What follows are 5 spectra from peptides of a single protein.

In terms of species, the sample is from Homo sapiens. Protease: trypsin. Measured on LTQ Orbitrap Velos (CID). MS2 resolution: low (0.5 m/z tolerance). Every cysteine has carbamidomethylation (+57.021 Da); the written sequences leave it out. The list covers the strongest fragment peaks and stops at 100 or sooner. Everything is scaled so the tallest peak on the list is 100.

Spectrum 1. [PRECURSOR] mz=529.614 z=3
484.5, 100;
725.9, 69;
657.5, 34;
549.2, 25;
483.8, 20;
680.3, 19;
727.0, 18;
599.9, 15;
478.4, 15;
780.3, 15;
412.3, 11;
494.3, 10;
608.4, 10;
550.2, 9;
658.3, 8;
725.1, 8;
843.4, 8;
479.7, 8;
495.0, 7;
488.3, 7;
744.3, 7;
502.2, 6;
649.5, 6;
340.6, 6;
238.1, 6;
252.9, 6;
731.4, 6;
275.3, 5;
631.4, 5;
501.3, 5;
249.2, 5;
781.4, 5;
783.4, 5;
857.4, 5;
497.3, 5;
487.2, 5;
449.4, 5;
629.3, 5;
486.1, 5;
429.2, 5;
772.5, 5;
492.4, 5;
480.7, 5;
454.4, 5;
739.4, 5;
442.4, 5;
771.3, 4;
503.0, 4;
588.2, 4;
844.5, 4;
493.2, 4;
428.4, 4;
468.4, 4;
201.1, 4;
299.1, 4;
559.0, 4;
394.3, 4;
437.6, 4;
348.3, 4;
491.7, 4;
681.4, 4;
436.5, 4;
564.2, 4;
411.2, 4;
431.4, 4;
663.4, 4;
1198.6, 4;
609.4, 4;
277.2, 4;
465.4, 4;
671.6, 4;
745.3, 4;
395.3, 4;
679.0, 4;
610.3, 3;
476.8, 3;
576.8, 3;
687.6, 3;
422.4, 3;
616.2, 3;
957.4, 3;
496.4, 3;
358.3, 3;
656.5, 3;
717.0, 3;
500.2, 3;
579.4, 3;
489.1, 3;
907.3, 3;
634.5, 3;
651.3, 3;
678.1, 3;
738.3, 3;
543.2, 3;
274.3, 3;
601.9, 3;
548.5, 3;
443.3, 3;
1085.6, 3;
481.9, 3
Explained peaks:
  299.1 y2
  412.3 y3
  549.2 y4
  680.3 y5
  843.4 y6
  1085.6 y8
  1198.6 y9
  599.9 y9^2+
  657.5 y10^2+
  725.9 y11^2+
  484.5 y11^3+
  502.2 b4
  631.4 b5
  744.3 b6
  907.3 b7
  478.4 y7^2+ or y11-18^3+
  550.2 y4 isotope
  681.4 y5 isotope
  745.3 b6 isotope
  844.5 y6 isotope
Peptide matches:
* K(+8)HDIELYMHLNR(+10): 0.99

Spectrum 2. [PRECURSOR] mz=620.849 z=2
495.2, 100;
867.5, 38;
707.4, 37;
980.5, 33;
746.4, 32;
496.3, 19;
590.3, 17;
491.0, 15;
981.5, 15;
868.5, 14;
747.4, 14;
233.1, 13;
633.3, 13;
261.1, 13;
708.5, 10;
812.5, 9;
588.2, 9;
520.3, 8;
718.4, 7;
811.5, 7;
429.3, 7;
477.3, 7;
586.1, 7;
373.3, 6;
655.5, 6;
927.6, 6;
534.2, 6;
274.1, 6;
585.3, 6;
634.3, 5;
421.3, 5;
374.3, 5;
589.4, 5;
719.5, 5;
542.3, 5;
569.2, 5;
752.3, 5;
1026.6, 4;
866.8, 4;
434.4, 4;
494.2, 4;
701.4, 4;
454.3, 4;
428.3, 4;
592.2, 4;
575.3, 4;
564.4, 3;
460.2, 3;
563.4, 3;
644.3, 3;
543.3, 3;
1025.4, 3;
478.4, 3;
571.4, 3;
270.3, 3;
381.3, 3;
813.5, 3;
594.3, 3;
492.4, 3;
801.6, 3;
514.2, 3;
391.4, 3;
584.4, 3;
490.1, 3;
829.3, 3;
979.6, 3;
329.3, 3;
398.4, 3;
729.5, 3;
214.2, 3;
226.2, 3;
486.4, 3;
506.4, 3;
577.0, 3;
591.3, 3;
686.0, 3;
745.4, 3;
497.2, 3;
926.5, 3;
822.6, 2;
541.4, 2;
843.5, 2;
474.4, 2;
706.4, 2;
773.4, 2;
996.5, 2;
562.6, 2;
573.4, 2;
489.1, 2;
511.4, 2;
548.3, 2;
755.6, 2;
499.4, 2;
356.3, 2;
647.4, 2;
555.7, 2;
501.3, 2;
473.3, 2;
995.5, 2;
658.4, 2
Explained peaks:
  495.2 y4
  707.4 y6
  867.5 y7
  980.5 y8
  491.0 y8^2+
  261.1 b2
  534.2 b4
  633.3 b5
  746.4 b6
  843.5 b7
  477.3 y4-18
  590.3 y5-18
  356.3 b3-18
  233.1 a2
  506.4 a4
  496.3 y4 isotope
  634.3 b5 isotope
  708.5 y6 isotope
  747.4 b6 isotope
  868.5 y7 isotope
  981.5 y8 isotope
Peptide matches:
* LFLCVLPQDK(+8): 0.99

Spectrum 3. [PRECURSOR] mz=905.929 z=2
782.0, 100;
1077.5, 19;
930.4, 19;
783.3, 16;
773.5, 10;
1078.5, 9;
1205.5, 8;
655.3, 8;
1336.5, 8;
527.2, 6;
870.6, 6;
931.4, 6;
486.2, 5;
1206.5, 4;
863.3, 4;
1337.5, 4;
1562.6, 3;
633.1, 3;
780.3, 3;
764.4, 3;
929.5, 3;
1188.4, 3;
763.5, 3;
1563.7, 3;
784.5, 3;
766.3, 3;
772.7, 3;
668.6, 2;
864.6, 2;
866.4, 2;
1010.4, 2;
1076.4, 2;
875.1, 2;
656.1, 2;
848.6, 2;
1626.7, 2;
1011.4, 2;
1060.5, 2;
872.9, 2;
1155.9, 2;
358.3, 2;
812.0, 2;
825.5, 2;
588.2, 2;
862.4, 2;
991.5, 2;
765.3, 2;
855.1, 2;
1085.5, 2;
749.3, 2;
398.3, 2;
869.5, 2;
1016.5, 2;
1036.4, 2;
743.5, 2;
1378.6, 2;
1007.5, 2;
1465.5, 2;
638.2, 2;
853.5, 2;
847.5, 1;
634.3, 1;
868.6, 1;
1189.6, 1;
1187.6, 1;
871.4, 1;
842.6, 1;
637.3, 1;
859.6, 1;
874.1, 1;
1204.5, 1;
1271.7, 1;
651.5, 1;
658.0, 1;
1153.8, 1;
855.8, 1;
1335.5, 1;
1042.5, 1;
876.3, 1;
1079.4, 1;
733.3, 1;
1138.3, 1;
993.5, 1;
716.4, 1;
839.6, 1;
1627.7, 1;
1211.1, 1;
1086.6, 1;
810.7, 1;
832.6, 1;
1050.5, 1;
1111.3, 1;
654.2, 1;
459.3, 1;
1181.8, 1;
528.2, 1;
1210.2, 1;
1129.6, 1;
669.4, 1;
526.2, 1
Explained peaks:
  527.2 y4
  655.3 y5
  783.3 y6
  930.4 y7
  1077.5 y8
  1205.5 y9
  1336.5 y10
  1562.6 y12
  782.0 y12^2+
  766.3 y6-17
  863.3 b7-18
  1010.4 b8-18
  528.2 y4 isotope
  656.1 y5 isotope
  784.5 y6 isotope
  931.4 y7 isotope
  1078.5 y8 isotope
  1206.5 y9 isotope
  1337.5 y10 isotope
  1563.7 y12 isotope
Peptide matches:
* TFPEMQFFQQENVR(+10): 0.99

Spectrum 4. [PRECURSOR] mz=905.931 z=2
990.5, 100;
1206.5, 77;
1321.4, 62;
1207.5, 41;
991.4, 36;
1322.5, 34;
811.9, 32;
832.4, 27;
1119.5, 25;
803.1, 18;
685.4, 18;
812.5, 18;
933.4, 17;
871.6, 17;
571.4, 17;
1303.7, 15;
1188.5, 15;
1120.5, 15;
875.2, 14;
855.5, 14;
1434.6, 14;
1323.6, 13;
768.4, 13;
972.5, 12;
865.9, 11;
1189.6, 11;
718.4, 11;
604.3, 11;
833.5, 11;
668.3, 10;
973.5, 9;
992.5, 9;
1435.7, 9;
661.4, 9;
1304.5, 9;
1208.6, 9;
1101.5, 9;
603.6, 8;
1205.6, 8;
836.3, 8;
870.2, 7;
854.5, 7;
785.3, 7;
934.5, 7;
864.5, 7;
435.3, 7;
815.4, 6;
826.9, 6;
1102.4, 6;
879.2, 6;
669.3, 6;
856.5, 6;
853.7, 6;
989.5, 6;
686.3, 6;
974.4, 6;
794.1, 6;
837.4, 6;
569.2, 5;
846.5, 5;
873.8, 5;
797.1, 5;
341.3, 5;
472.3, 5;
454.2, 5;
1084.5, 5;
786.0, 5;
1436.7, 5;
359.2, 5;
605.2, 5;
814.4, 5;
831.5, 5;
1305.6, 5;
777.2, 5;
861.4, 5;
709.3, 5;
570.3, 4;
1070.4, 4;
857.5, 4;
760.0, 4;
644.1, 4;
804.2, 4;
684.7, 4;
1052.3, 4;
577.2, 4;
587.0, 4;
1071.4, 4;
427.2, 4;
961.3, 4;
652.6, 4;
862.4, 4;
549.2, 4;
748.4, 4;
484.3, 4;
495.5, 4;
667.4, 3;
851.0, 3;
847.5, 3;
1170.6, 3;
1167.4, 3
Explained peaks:
  484.3 y3
  571.4 y4
  685.4 y5
  832.4 y6
  933.4 y7
  990.5 y8
  1119.5 y9
  1206.5 y10
  1321.4 y11
  661.4 y11^2+
  1434.6 y12
  768.4 y13^2+
  811.9 y14^2+
  855.5 y15^2+
  668.3 y5-17
  814.4 y6-18
  815.4 y6-17
  972.5 y8-18
  1101.5 y9-18
  1188.5 y10-18
  359.2 b4-18
  472.3 b5-18
  961.3 b10-18
  577.2 a6
  686.3 y5 isotope
  833.5 y6 isotope
  934.5 y7 isotope
  991.4 y8 isotope
  1120.5 y9 isotope
  1207.5 y10 isotope
  1322.5 y11 isotope
  1435.7 y12 isotope
Peptide matches:
* TSSTLDSEGTFNSYR(+10)K(+8): 0.99

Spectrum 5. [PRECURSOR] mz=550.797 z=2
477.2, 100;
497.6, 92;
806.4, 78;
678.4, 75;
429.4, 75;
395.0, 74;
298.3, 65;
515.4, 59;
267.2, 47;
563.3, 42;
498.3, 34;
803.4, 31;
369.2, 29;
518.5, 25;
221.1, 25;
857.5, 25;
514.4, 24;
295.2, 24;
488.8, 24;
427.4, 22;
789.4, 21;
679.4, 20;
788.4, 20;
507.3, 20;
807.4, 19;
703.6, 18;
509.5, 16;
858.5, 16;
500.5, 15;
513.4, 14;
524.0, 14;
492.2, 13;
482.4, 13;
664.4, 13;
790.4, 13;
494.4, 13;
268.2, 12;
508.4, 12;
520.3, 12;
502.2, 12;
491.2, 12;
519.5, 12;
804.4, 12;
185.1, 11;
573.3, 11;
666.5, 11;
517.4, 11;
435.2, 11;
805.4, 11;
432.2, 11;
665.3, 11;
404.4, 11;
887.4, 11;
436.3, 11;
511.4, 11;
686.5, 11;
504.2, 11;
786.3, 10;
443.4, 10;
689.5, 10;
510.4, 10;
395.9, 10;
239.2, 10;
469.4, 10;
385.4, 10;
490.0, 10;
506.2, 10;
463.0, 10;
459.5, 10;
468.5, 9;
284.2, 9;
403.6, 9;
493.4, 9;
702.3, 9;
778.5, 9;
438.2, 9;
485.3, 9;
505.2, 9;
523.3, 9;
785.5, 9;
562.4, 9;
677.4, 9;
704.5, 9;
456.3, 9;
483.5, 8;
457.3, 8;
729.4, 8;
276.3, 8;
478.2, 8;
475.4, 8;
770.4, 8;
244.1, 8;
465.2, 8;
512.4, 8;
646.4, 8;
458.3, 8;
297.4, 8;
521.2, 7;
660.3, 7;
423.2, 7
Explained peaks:
  185.1 y1
  298.3 y2
  427.4 y3
  563.3 y4
  678.4 y5
  806.4 y6
  477.2 y7^2+
  295.2 b2
  423.2 b3
  803.4 b6
  660.3 y5-18
  788.4 y6-18
  789.4 y6-17
  786.3 b6-17
  267.2 a2
  646.4 a5
  679.4 y5 isotope
  790.4 y6-17 isotope
  804.4 b6 isotope
  807.4 y6 isotope
Peptide matches:
* FFQDK(+8)ELR(+10): 0.99

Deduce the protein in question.
TBC1 domain family member 5 (TBC1D5, Q92609).

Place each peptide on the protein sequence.
TSSTLDSEGTFNSYRK (42-57), LFLCVLPQDK (93-102), FFQDKELR (153-160), TFPEMQFFQQENVR (170-183), KHDIELYMHLNR (311-322).

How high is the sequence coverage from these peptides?
The coverage comes to 60 of 795 residues, or 8%.